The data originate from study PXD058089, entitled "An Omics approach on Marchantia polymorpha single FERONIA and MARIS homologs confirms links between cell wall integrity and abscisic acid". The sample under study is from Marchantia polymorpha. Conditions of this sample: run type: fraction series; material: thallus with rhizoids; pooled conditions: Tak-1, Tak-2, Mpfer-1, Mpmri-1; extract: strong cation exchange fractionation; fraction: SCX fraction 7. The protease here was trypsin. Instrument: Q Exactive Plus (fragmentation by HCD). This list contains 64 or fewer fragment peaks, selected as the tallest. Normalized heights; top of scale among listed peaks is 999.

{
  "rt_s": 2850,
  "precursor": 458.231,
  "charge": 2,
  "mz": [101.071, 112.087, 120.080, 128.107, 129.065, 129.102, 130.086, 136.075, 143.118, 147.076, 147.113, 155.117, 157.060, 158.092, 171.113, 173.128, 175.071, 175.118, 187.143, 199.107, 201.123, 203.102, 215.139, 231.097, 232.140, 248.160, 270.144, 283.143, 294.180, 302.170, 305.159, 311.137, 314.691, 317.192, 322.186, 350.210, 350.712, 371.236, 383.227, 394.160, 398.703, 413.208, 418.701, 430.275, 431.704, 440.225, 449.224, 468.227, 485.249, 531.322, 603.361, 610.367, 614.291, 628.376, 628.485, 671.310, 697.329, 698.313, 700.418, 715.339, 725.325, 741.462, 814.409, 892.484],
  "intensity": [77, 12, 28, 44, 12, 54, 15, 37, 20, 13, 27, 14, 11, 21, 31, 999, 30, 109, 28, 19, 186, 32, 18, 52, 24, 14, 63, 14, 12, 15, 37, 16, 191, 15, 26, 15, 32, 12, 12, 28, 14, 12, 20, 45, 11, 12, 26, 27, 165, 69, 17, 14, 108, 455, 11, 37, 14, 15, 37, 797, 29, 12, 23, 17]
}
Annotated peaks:
y1 175.118
y2 322.186
y3 485.249
y4 614.291
y5 715.339
y6 814.409
b2 201.123
b3 302.170
y1-17 158.092
y2-17 305.159
y3-17 468.227
y5-18 697.329
y5-17 698.313
y6-18^2 398.703
a2 173.128
precursor-18^2 449.224
int TE-28 203.102
int TE 231.097
int YF-28 283.143
int YF 311.137
int TEY 394.160
imm R-17 112.087
imm F 120.080
imm Y 136.075
Best match: TVTEYFR (very strong)
Calculated mass: 914.4498 Da
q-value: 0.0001
Neutral mass: 914.447 Da
Residues the ladder does not order: none